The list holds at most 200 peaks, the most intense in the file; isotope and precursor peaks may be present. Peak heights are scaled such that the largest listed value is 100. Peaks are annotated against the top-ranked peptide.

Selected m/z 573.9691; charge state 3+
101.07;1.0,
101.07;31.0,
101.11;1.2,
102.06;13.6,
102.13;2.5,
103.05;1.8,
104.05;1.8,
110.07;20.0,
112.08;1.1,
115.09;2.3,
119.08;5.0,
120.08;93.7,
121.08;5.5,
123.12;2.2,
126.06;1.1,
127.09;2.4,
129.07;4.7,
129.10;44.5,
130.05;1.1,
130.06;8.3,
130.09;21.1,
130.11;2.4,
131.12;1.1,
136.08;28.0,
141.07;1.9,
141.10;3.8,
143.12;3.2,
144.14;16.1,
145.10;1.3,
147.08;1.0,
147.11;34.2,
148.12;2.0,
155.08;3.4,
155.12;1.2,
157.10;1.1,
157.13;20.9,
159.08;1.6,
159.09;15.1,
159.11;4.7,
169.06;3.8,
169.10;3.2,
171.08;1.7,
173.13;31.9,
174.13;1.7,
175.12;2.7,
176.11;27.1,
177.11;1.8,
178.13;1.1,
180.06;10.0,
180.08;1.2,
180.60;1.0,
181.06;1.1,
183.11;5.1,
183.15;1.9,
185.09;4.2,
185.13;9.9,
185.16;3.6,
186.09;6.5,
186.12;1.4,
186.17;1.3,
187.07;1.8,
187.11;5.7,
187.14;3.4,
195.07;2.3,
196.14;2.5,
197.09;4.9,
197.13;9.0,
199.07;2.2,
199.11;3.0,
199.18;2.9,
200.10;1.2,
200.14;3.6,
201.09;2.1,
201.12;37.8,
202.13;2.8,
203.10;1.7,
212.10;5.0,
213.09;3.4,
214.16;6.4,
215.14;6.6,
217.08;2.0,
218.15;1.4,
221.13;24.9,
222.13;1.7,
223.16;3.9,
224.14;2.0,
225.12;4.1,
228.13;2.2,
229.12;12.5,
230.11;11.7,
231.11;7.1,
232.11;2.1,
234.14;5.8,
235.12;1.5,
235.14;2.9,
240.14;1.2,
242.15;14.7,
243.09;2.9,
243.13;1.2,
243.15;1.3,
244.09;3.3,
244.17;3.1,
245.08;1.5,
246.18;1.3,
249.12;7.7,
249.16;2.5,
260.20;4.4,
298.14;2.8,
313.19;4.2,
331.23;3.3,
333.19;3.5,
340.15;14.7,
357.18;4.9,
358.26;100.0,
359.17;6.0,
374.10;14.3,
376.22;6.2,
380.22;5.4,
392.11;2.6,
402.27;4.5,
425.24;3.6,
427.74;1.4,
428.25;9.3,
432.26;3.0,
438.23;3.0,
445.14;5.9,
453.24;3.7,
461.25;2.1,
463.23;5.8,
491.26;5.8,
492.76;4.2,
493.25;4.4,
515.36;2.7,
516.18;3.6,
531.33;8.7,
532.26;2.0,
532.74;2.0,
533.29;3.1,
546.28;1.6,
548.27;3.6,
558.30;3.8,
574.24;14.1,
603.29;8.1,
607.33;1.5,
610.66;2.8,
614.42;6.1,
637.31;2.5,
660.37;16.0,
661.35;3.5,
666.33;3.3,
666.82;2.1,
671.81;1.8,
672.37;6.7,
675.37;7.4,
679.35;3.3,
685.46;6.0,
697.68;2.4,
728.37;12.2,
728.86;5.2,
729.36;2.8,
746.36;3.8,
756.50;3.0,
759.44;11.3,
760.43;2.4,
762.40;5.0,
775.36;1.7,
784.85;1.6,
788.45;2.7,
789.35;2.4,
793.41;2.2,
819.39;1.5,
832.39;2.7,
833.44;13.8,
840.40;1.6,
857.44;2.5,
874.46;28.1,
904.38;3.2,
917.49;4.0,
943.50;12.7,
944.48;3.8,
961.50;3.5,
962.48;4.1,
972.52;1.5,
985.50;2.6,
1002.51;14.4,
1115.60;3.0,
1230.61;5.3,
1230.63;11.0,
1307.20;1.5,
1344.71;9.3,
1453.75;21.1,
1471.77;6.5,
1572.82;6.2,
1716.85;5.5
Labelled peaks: 147.11 y1, 432.26 y3, 531.33 y4, 660.37 y5, 759.44 y6, 380.22 y6²⁺, 874.46 y7, 1002.51 y8, 1115.60 y9, 558.30 y9²⁺, 1230.63 y10, 672.37 y11²⁺, 1471.77 y12, 491.26 y12³⁺, 1572.82 y13, 249.12 b2, 129.10 y1-H2O, 130.09 y1-NH3, 857.44 y7-NH3, 985.50 y8-NH3, 492.76 y8-H2O²⁺, 493.25 y8-NH3²⁺, 1453.75 y12-H2O, 359.17 b3-H2O, 221.13 a2, 357.18 internal-QLD, 101.07 immonium Q, 101.11 immonium K, 102.06 immonium E, 120.08 immonium F, 121.08 immonium F isotope, 148.12 y1 isotope, 222.13 a2 isotope
Ranked matches:
- FTQLDLQDVEVREK	0.99
Modified residues: none
Intensity explained: 34%
Bond coverage: 12 of 13
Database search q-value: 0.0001
Protein: Structural maintenance of chromosomes protein (smc4, E7FGC2)
Protein positions: 389-402
Precursor neutral mass: 1718.885 Da
Residues whose order the peaks leave open: R12-E13

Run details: Sample source (organism): Danio rerio. Sample details: material: larval heads. The peptides come from proteins digested with trypsin. Instrument | Q Exactive. These are deconvoluted peaks, so an ion of higher charge, the precursor included, can appear at its 1+ m/z.